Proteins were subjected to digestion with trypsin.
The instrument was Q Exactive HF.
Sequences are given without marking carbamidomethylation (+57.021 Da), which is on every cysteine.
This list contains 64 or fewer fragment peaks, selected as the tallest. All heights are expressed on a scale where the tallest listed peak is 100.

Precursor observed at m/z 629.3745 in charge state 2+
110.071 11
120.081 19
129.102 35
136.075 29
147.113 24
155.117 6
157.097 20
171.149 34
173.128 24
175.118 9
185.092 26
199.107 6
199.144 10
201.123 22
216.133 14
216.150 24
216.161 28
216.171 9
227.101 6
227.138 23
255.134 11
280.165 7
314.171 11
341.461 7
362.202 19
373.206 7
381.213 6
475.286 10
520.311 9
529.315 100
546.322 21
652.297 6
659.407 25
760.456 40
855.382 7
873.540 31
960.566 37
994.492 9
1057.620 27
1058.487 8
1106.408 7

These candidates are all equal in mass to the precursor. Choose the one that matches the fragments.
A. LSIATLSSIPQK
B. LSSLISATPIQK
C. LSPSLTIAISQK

LSPSLTIAISQK, candidate C. Matched b and y ions: 4 for A, 4 for B and 11 for C.

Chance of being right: 99%
Ion assignments: y1 at 147.113 | y3 at 362.202 | y4 at 475.286 | y5 at 546.322 | y6 at 659.407 | y7 at 760.456 | y8 at 873.540 | y9 at 960.566 | y10 at 1057.620 | y10^2 at 529.315 | b2 at 201.123 | y1-H2O at 129.102 | y10-H2O^2 at 520.311 | b3-H2O at 280.165 | a2 at 173.128 | internal SP-CO at 157.097 | internal SP at 185.092